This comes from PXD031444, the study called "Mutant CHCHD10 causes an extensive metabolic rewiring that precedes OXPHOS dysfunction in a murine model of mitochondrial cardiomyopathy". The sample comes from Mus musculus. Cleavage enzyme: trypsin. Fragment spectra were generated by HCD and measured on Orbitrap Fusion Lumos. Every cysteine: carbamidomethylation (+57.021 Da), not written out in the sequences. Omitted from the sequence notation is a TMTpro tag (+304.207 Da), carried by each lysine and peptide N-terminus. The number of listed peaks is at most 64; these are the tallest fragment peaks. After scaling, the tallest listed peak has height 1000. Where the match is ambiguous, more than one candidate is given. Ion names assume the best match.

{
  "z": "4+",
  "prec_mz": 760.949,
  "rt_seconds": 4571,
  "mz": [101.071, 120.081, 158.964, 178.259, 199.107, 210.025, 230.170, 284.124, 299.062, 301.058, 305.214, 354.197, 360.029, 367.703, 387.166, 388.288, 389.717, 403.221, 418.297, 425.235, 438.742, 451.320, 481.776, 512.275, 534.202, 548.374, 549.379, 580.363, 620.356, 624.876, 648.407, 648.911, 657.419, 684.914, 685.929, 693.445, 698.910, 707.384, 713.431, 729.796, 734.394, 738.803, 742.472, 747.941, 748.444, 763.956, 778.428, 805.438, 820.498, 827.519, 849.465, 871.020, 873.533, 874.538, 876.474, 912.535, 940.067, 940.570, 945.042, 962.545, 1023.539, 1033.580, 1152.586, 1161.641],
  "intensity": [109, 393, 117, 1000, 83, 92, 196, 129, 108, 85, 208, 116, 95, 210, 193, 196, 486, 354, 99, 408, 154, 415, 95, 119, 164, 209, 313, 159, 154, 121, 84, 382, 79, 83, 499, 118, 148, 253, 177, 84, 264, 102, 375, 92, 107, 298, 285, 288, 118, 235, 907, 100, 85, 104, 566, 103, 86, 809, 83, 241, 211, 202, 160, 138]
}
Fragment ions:
451.320 → y1
549.379 → y4²⁺
657.419 → y6²⁺
685.929 → y7²⁺
742.472 → y8²⁺
827.519 → y10²⁺
940.570 → y12²⁺
707.384 → b4
778.428 → b5
849.465 → b6
962.545 → b7
1033.580 → b8
1161.641 → b9
648.407 → y6-H2O²⁺
648.911 → y6-NH3²⁺
284.124 → internal PEG
101.071 → immonium Q
305.214 → cleaved tag
Ranking:
  SVSEAALAQPEGLLGTDTLKK | 99%
Elemental formula: C116[13C]21H233N27[15N]6O42
Intensity explained: 39%
Source protein: Hormone-sensitive lipase (Lipe, P54310)
Precursor neutral mass: 3039.767 Da
Likely interfering peptide: ESVNAAFEM(+15.99)TLTEGNKLEK, 4+, precursor 760.67. Ions: y2 580.363, b3 620.356, y3 693.445, b5 805.438, b6 876.474, b7 1023.539, b8 1152.586